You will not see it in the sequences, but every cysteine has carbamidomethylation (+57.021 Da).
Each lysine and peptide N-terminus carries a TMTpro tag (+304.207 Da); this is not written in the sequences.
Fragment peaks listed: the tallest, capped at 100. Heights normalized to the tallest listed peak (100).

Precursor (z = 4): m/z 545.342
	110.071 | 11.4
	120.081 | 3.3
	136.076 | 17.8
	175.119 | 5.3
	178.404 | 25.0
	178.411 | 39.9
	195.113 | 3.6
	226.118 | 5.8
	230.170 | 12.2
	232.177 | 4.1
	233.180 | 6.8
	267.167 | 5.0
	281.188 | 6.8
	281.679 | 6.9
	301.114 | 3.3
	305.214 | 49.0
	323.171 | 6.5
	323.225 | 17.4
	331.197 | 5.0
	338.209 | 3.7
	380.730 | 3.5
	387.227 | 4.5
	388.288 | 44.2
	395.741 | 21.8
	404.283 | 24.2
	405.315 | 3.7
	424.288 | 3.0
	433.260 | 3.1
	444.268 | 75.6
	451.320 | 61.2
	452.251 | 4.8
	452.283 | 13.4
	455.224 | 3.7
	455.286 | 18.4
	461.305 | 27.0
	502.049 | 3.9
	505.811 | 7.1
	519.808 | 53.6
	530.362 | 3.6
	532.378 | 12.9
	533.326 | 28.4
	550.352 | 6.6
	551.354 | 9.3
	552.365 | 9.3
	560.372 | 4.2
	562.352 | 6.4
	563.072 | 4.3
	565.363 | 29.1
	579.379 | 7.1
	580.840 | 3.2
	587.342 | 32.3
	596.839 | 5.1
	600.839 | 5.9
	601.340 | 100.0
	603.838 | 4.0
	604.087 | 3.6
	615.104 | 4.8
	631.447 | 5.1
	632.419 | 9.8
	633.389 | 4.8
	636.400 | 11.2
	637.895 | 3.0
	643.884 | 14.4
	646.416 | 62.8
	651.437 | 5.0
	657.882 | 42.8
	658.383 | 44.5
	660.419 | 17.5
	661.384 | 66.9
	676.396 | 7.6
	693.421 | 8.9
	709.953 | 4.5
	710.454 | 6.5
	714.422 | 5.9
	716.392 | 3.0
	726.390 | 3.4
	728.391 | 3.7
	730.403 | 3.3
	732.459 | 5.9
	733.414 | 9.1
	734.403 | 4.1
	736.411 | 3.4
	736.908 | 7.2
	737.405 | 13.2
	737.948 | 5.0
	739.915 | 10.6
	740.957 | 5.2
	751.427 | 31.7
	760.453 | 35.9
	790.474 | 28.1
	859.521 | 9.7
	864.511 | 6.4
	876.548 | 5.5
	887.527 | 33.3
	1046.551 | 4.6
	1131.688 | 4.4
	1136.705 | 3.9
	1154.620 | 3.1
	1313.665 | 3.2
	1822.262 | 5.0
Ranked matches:
#1 VEQVVKPPQNK (almost certain)
Modified residues: only the fixed ones
Monoisotopic mass: 2177.3354 Da
Share of listed intensity explained: 41%
Measured neutral mass: 2177.339 Da
Stretches of unproven order: none
Ions assigned:
444.268	y5++
661.384	b3+
646.416	b6++
451.320	y1+
305.214	tag ion
760.453	b4+
887.527	y5+
565.363	y2+
533.326	b2+
790.474	y4+
404.283	b1+
395.741	y4++
660.419	y6++
859.521	b5+
693.421	y3+
676.396	y3-NH3+
323.171	internal PPQ
710.454	y7++ M+1
732.459	a4+
631.447	internal VVK
633.389	a3+
387.227	y4-NH3++
709.953	y7++

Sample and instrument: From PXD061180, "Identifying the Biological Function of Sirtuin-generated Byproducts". This one is from Homo sapiens. Digested with trypsin. The fragmentation method was HCD, and the measurements were made on Orbitrap Fusion Lumos.